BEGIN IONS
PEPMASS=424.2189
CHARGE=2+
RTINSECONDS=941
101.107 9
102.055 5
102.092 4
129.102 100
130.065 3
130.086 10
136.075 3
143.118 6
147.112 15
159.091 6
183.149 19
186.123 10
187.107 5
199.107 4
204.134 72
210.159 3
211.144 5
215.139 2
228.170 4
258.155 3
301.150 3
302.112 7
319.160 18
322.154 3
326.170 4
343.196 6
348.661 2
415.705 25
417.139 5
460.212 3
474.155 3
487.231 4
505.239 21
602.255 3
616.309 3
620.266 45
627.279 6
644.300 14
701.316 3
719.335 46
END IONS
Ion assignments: y1 at 147.112 | y2 at 204.134 | y3 at 319.160 | y4 at 505.239 | y5 at 620.266 | y6 at 719.335 | b2 at 228.170 | b3 at 343.196 | b5 at 644.300 | b6 at 701.316 | y1-H2O at 129.102 | y1-NH3 at 130.086 | y2-H2O at 186.123 | y2-NH3 at 187.107 | y3-H2O at 301.150 | y4-H2O at 487.231 | y5-H2O at 602.255 | b2-H2O at 210.159 | b2-NH3 at 211.144 | b3-NH3 at 326.170 | b5-NH3 at 627.279 | a1 at 101.107 | a5 at 616.309 | precursor-NH3++ at 415.705 | int DW at 302.112 | int DWD at 417.139 | W immonium at 159.091
Matches:
- KVDWDGK (99%)
Modified residues: none; Formula: C38H58N10O12; Monoisotopic mass: 846.4236 Da; Share of listed intensity explained: 88%; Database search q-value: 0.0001; Protein match: NmrA-like domain-containing protein (AXG93_2139s1110, A0A176WK64); Protein positions: 179-185; Organism: Marchantia polymorpha; Neutral mass: 846.423 Da; Order taken from the database: none

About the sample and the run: Source organism: Marchantia polymorpha. Conditions of this sample: run type: fraction series; material: thallus with rhizoids; pooled conditions: Tak-1, Tak-2, Mpfer-1, Mpmri-1; extract: strong cation exchange fractionation; fraction: SCX fraction 7. The digesting enzyme was trypsin. Fragment spectra were generated by HCD and measured on Q Exactive Plus.